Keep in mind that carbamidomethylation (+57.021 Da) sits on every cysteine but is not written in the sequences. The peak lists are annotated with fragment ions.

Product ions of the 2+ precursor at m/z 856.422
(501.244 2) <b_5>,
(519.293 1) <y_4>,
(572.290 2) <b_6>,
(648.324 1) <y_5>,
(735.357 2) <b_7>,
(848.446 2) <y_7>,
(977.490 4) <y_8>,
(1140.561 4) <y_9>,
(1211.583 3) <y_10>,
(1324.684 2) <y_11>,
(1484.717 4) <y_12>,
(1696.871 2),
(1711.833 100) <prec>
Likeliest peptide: GAVCLAYETVEKTDR
Reliability: very high
Not ruled out: n/a
Molecular formula: C72H118N20O26S; Monoisotopic mass: 1710.8247 Da; Bonds covered: 8 of 14

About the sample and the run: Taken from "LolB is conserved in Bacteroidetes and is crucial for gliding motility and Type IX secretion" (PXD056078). Source organism: Flavobacterium johnsoniae. The digestion used trypsin. MS used: timsTOF Pro.